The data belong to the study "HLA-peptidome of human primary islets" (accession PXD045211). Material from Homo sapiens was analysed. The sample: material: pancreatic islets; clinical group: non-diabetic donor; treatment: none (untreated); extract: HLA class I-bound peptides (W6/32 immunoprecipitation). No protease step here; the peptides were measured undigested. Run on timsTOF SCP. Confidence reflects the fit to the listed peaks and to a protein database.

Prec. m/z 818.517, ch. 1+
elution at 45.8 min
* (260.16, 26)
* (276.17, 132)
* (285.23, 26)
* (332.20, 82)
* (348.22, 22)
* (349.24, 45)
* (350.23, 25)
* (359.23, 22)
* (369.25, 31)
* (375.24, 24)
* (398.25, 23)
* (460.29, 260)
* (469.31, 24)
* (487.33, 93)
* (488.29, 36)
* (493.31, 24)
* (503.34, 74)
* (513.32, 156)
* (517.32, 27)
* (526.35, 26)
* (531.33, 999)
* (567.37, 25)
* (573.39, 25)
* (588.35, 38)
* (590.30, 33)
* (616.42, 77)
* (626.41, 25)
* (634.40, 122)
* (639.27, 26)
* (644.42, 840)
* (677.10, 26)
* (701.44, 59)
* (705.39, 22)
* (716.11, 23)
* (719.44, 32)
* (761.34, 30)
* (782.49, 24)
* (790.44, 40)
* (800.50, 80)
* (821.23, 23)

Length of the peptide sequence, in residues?
8 amino acid residues.

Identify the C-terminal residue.
It is valine (V).

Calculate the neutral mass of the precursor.
817.510 Da, the result of (m/z minus 1.00728) times 1.

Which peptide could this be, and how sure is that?
ALFKAIGV
Assignment confidence: 99%

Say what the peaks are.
{"y4+": 359.23, "y5+": 487.33, "y6+": 634.40, "b3+": 332.20, "b4+": 460.29, "b5+": 531.33, "b6+": 644.42, "b7+": 701.44, "b5-H2O+": 513.32, "b6-H2O+": 626.41, "a5+": 503.34, "a6+": 616.42, "precursor-H2O+": 800.50, "int. FK": 276.17}

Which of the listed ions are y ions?
y4, y5 and y6.

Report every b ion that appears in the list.
b3, b4, b5, b6 and b7.

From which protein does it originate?
Transitional endoplasmic reticulum ATPase (VCP, P55072), residues 228 to 235.